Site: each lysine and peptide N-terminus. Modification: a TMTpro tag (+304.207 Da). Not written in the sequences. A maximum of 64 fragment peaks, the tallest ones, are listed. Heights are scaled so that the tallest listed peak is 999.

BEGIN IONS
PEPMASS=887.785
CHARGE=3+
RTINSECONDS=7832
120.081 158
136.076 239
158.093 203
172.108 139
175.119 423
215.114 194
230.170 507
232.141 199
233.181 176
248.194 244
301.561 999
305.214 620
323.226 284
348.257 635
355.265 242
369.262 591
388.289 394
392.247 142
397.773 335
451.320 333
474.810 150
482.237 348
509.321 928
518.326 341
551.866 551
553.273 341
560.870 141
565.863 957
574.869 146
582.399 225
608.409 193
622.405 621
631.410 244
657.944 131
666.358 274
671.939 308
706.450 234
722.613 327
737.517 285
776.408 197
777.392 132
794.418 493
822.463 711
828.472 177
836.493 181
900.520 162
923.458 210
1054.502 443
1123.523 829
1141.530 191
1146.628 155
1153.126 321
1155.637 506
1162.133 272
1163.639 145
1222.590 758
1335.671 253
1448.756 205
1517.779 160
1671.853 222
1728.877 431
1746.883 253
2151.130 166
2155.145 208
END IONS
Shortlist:
  KGPGS(ph)LLVS(ph)MEQLASYGR: 99%
PTMs: phosphorylation on S5 and phosphorylation on S9; Formula: C98[13C]14H189N25[15N]4O38P2S; Calculated mass: 2660.3295 Da; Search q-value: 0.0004; Protein: Sodium channel protein type 8 subunit alpha (Scn8a, Q9WTU3); Protein positions: 674-691; Measured neutral mass: 2660.333 Da; Residues the ladder does not order: P3-G4, S5-S9, S15-Y16
Annotation: 136.076 imm(Y), 158.093 y1-NH3, 175.119 y1, 215.114 y2-NH3, 232.141 y2, 305.214 tag ion, 369.262 b1^2, 397.773 b2^2, 474.810 b4^2, 482.237 y4, 509.321 b5-H3PO4^2, 553.273 y5, 565.863 b6-H3PO4^2, 622.405 b7-H3PO4^2, 666.358 y6, 671.939 b8-H3PO4^2, 737.517 b1, 776.408 y7-H2O, 777.392 y7-NH3, 794.418 y7, 923.458 y8, 1054.502 y9, 1123.523 y10-H3PO4, 1222.590 y11-H3PO4, 1335.671 y12-H3PO4, 1448.756 y13-H3PO4

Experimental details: Organism(s): Mus musculus. Conditions of this sample: material: brain. Proteins were subjected to digestion with trypsin. Acquisition details: instrument Q Exactive HF, fragmentation HCD.